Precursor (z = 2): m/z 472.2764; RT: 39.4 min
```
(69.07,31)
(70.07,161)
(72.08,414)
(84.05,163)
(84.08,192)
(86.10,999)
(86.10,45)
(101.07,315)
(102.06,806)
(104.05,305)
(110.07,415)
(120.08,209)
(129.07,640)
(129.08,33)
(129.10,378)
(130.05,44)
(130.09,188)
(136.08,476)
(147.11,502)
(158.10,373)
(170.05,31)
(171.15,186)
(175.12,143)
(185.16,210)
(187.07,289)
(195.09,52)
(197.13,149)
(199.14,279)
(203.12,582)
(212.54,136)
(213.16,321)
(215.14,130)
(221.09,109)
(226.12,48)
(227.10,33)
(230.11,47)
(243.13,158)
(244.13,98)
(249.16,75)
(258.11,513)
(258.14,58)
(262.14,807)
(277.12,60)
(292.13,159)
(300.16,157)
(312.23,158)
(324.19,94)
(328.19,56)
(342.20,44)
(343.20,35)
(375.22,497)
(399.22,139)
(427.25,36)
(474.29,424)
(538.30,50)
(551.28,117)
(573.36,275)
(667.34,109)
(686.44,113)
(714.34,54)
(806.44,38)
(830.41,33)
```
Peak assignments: immonium V (72.08); immonium E-H2O (84.05); immonium K-NH3 (84.08); immonium L/I (86.10); a2 (101.07); immonium E (102.06); b2 (129.07); y1-H2O (129.10); y1-NH3 (130.09); y1 (147.11); int(VV-CO) (171.15); int(IV-CO) (185.16); int(GE) (187.07); int(VV) (199.14); int(IV) (213.16); int(EI-CO) (215.14); a3 (230.11); int(EI) (243.13); y2-H2O (244.13); b3 (258.11); y2 (262.14); int(GEI) (300.16); int(IVV) (312.23); int(EIV-H2O) (324.19); int(VID) (328.19); int(EIV) (342.20); y3 (375.22); int(GEIV) (399.22); y4 (474.29); y5 (573.36); y6 (686.44)
Call: AGEIVVIDK
Assignment confidence: 0.99
Competing matches: none
Mods: none
Chemical formula: C42H74N10O14
Theoretical neutral mass: 942.5386 Da
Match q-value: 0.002

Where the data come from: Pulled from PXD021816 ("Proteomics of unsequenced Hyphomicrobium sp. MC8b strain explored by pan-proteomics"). The sample was prepared from Hyphomicrobium sp. MC8b. Conditions of this sample: strain: MC8b; material: cells; medium: mineral minimal medium; time: exponential phase; genome: PRJEB40967. Digestion protease: trypsin. Run on Q Exactive HF.